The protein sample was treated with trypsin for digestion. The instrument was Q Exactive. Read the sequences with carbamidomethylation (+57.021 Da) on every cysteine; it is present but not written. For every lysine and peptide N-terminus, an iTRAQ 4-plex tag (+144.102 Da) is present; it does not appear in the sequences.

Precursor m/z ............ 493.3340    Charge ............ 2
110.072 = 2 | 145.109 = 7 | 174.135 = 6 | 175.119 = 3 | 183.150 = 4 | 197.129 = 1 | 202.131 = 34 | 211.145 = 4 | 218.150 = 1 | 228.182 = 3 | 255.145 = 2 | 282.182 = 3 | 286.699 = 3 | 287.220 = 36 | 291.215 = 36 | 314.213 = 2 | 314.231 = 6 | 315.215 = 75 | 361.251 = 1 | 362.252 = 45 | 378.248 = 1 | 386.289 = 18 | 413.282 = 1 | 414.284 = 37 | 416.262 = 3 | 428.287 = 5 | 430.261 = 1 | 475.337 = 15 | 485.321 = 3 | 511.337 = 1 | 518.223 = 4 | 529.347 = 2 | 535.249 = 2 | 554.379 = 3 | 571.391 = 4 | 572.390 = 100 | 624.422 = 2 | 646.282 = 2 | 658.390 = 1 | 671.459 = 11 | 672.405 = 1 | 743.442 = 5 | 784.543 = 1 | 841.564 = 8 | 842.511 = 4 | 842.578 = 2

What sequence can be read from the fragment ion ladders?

The uncharged mass of the precursor at m/z 493.3340 (2+) is 984.653 Da.

y series (read from the C-terminus; start 19.018, water plus a proton):
y1 291.215: +272.197 = K(+144.10)
y2 362.252: +71.037 = A
y3 475.337: +113.085 = L/I
y4 572.390: +97.053 = P
y5 671.459: +99.069 = V
y6 784.543: +113.084 = L/I
How far from the last y ion to MH+? 201.12 = G with the terminal +144.10

b ions in order from the N-terminus, measured from a proton (1.007):
b1 202.131: +201.124 = G with the terminal +144.10
b2 315.215: +113.084 = L/I
b3 414.284: +99.069 = V
b4 511.337: +97.053 = P
b5 624.422: +113.085 = L/I
(MH+ - H2O) less the final b ion: 343.23 = a gap that could be A + K(+144.10)

We match the spectrum to GIVPLAK, calculated mass 984.658 Da. Caveat: nothing in these steps tells L from I.

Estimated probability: 99%
Fragment assignments: 145.109 whole tag; 174.135 a1; 183.150 int(PL-CO); 197.129 int(VP); 202.131 b1; 211.145 int(PL); 282.182 int(PLA); 286.699 y4^2+; 287.220 a2; 291.215 y1; 315.215 b2; 362.252 y2; 386.289 a3; 414.284 b3; 475.337 y3; 511.337 b4; 554.379 y4-H2O; 572.390 y4; 624.422 b5; 671.459 y5; 784.543 y6